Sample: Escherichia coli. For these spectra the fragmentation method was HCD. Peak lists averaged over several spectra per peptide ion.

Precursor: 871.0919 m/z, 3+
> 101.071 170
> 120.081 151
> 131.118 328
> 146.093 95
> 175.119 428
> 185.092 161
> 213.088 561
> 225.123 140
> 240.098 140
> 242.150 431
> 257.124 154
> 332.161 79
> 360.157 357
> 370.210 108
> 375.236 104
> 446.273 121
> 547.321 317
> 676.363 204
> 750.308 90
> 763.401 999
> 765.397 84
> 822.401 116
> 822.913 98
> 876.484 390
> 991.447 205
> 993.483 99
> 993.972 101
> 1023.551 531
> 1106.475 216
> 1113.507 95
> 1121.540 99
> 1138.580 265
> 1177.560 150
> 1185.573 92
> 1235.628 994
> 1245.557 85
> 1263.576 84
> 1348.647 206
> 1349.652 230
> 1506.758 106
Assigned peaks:
175.12 y1 +R
375.24 y3 +SI
446.27 y4 +A
547.32 y5 +T
676.36 y6 +E
763.40 y7 +S
876.48 y8 +I
1023.55 y9 +F
1138.58 y10 +D
1235.63 y11 +P
993.48 y18(2+)
1121.54 y20(2+) +QQ
1185.57 y21(2+) +Q
242.15 b2 +IQ
370.21 b3 +Q
991.45 b8
1263.58 b11 +NGT
225.12 b2-NH3
1245.56 b11-H2O
185.09 internal PD-CO
213.09 internal PD
257.12 internal QQ
360.16 internal PDF
101.07 Imm-Q
120.08 Imm-F
993.97 y18(2+) isotope
Proposed peptides:
1. IQQQQDIDNGTLPDFISETASIR, carrying a sodium ion in place of a proton (+21.982 Da) at an undetermined site, near certain